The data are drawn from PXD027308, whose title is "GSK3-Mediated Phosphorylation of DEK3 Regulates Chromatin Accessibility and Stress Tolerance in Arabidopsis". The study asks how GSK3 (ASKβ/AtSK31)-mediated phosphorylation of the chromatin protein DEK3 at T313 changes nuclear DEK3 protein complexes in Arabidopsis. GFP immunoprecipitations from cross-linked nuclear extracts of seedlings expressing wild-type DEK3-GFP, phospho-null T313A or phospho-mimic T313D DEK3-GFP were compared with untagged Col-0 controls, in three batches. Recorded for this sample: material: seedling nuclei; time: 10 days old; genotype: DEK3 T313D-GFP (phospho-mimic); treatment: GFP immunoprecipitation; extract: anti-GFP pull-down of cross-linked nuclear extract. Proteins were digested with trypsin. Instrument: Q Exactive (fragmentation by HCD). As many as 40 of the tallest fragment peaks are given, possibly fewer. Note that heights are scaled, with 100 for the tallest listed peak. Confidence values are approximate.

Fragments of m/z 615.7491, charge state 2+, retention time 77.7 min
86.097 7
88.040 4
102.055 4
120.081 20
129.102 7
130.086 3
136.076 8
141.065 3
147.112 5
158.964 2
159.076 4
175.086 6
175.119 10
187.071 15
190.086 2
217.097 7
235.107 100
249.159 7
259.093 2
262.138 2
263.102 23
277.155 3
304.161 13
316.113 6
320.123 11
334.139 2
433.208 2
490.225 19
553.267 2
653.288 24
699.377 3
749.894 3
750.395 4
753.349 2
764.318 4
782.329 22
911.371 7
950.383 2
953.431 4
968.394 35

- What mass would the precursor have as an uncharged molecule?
  1229.484 Da, where the mass equals 2 times (m/z − 1.00728).

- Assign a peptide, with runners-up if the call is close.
  DFGEEYGEER
Match probability: 99%

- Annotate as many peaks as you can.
  175.119: y_1; 304.161: y_2; 433.208: y_3; 490.225: y_4; 653.288: y_5; 782.329: y_6; 911.371: y_7; 968.394: y_8; 263.102: b_2; 320.123: b_3; 764.318: y_6-H2O; 950.383: y_8-H2O; 88.040: a_1; 235.107: a_2; 159.076: int. GE-CO; 187.071: int. GE; 259.093: int. EE; 316.113: int. GEE; 334.139: int. FGE; 102.055: imm. E; 120.081: imm. F; 136.076: imm. Y

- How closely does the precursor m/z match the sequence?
  That is an error of 0.0 ppm, since the calculated m/z is 615.7491.

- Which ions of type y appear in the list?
  y1, y2, y3, y4, y5, y6, y7 and y8.

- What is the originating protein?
  (thale cress) hypothetical protein (AT9943_LOCUS9247, A0A7G2EGW6), residues 828 to 837 (not unique: other genes encoding it, 5).